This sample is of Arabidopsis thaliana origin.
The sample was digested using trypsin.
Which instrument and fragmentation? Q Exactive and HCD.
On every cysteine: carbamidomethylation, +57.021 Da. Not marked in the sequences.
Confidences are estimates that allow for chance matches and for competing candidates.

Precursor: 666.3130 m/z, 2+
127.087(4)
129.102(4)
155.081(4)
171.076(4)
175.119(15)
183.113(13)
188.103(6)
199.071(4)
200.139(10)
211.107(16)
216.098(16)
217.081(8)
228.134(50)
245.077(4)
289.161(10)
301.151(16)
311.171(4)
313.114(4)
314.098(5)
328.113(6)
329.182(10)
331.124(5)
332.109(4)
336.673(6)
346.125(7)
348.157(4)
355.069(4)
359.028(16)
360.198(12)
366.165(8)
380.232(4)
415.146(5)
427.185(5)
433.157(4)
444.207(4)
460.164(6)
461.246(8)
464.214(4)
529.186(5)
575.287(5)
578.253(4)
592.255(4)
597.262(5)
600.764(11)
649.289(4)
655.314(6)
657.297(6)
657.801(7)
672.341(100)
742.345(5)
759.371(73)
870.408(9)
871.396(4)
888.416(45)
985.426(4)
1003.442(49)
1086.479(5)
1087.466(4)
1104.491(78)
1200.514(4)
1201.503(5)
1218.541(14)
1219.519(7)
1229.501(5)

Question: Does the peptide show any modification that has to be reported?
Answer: No, none to report.

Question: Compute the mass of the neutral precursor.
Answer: 1330.611 Da, found by subtracting 1.00728 from the m/z and multiplying the difference by 2.

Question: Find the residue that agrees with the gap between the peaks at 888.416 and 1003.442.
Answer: The distance between the peaks is 115.026, which fits the residue mass of aspartate (D), 115.027.

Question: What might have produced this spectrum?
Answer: INTDESPNTANR
Match confidence: near certain

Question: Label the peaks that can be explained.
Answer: 175.12 = y1 +R | 289.16 = y2 +N | 360.20 = y3 +A | 461.25 = y4 +T | 575.29 = y5 +N | 672.34 = y6 +P | 336.67 = y6^2+ | 759.37 = y7 +S | 888.42 = y8 +E | 1003.44 = y9 +D | 1104.49 = y10 +T | 1218.54 = y11 +N | 228.13 = b2 +IN | 329.18 = b3 +T | 444.21 = b4 +D | 655.31 = y6-17 | 742.35 = y7-17 | 870.41 = y8-18 | 985.43 = y9-18 | 1086.48 = y10-18 | 1087.47 = y10-17 | 1200.51 = y11-18 | 1201.50 = y11-17 | 600.76 = y11-18^2+ | 211.11 = b2-17 | 311.17 = b3-18 | 427.19 = b4-17 | 200.14 = a2 | 657.80 = prec-17^2+ | 188.10 = int NT-28 | 199.07 = int TD-18 | 216.10 = int NT | 217.08 = int TD | 245.08 = int DE | 313.11 = int NTD-18 | 314.10 = int DES-18 | 328.11 = int TDE-18 | 331.12 = int NTD | 332.11 = int DES | 346.13 = int TDE | 433.16 = int TDES | 460.16 = int NTDE

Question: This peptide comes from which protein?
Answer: Thioredoxin M4, chloroplastic (At3g15360, Q9SEU6), residues 142 to 153 (shared; other genes: 1).

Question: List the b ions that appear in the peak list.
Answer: b2, b3 and b4.

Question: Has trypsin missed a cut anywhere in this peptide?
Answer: The peptide contains none.